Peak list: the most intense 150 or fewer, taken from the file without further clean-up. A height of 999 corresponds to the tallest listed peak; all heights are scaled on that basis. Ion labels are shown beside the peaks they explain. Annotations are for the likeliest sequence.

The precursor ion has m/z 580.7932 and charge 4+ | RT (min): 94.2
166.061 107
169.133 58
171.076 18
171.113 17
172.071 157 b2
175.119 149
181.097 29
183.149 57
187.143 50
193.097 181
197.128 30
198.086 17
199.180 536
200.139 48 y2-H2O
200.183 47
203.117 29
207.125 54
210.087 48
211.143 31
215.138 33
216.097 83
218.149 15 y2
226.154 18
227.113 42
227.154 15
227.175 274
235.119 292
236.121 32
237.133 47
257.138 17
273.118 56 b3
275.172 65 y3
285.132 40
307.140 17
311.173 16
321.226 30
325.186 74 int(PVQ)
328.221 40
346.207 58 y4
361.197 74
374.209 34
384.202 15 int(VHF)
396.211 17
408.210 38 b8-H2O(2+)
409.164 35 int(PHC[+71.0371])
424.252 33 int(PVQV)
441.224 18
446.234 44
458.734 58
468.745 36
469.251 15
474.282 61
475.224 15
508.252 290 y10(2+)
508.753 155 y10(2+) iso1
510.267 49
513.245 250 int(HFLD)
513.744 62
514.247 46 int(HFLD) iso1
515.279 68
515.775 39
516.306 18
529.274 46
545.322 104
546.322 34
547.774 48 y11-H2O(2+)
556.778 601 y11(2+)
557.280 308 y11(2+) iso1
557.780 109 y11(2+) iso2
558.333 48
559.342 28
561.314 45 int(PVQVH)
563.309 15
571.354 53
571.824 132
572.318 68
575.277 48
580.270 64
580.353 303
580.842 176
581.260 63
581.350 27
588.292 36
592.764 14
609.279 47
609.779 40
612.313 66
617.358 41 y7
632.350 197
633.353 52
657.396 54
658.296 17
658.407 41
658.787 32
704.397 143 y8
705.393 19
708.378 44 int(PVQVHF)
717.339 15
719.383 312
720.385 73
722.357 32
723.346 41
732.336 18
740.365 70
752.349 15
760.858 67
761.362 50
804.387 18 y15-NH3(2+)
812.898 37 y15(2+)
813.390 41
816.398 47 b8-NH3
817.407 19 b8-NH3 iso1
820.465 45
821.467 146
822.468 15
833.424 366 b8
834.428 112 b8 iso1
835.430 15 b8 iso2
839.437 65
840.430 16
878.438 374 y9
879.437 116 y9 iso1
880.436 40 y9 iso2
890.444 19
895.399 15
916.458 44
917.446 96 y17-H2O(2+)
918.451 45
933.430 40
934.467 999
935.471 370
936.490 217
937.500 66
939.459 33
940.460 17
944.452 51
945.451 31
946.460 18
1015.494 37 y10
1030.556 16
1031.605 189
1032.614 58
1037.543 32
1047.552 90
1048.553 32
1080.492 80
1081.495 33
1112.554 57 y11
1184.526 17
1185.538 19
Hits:
#1 GNTPVQVHFLDPHC[+71.0371]SASLAGAK, 90%
Modified residues: propionamide on C14
Calculated monoisotopic mass: 2319.1430 Da
Share of listed intensity explained: 32%
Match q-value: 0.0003
Source protein: Rhophilin-2 (Rhpn2, Q8BWR8)
Position in protein: 532-553
Species: Mus musculus
Neutral mass: 2319.144 Da
Residues whose order the peaks leave open: G1-N2, P4-V7, F9-D11, A16-L18, A21-K22

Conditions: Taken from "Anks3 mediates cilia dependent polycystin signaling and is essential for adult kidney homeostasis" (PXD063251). The specimen is from Mus musculus. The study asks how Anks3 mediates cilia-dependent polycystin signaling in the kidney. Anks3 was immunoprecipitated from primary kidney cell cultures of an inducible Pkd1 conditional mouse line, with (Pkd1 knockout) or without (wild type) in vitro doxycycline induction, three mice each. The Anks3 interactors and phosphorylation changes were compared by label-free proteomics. Conditions of this sample: strain: Pkd1 flox/flox; Pax8rtTA; TetOCre; material: primary kidney cell culture; extract: anti-Anks3 immunoprecipitate, 75 kDa gel band. The peptides come from proteins digested with trypsin. Recorded on Q Exactive Plus.